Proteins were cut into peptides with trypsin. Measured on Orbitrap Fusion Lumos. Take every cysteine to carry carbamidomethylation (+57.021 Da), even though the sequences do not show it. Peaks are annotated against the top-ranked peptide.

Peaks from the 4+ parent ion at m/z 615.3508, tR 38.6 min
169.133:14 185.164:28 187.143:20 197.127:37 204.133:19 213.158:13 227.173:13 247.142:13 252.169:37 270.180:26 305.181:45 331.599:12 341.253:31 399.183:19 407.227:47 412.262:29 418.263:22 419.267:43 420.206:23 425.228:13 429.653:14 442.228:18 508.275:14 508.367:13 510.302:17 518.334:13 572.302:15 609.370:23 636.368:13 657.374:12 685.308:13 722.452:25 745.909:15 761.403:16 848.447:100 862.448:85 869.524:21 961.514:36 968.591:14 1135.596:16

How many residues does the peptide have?
The peptide is 22 residues long.

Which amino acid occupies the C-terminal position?
Lysine (K).

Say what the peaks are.
a2 at 185.164 | b2 at 213.158 | b3 at 341.253 | internal SVPD at 399.183 | y3 at 407.227 | internal PDKT at 442.228 | y4 at 508.275 | b6 at 609.370 | y5 at 636.368 | b7 at 722.452 | y13(2+) at 745.909 | y7 at 848.447 | b8 at 869.524 | b9 at 968.591 | y10 at 1135.596

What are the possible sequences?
{"VLKPNGIFVILETSVPDKTPYK": 0.99}

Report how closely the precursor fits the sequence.
Calculation gives m/z 615.3544, hence an error of -5.8 ppm.

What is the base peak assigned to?
Peak at m/z 848.447, assigned y7: the last 7 residues (PDKTPYK), charge 1+.

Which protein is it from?
Demethylmenaquinone methyltransferase (menG, A5FJX1), residues 151 to 172.